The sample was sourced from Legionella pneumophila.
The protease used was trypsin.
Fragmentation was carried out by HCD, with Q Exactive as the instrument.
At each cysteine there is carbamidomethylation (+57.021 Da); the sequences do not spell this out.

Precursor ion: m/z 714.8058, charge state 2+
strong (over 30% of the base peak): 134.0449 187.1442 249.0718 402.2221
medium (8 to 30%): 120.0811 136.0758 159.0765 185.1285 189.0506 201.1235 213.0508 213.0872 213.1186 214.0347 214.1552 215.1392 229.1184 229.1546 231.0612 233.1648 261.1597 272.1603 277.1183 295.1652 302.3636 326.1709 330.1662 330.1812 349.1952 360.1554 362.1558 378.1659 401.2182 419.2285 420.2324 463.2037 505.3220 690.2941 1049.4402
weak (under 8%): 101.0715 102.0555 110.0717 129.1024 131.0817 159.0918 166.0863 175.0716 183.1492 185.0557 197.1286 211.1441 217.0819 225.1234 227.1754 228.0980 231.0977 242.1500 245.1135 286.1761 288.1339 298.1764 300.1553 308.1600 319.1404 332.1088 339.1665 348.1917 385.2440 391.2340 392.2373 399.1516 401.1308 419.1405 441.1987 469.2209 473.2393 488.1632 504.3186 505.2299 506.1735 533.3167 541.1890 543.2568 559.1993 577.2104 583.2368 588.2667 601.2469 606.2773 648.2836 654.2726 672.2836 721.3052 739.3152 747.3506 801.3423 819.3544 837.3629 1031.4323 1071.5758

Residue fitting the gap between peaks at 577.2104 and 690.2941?
The gap amounts to 113.0837; the matching residue is leucine or isoleucine (L/I) at residue mass 113.0841.

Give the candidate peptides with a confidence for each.
ASSSEDLFETIDD
Confidence: 0.99

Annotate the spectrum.
134.04 [y1+ +D], 249.07 [y2+ +D], 362.16 [y3+ +I], 463.20 [y4+ +T], 739.32 [y6+ +FE], 159.08 [b2+ +AS], 577.21 [b6+], 690.29 [b7+ +L], 837.36 [b8+ +F], 231.06 [y2-H2O+], 721.31 [y6-H2O+], 228.10 [b3-H2O+], 559.20 [b6-H2O+], 672.28 [b7-H2O+], 819.35 [b8-H2O+], 1049.44 [b10-H2O+], 131.08 [a2+], 330.17 [internal TID], 332.11 [internal SED], 360.16 [internal FET-H2O], 378.17 [internal FET], 419.14 [internal SSED], 505.23 [internal EDLF], 102.06 [E immonium], 120.08 [F immonium]

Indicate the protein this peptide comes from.
Protein RecA (recA, Q05358), residues 336 to 348.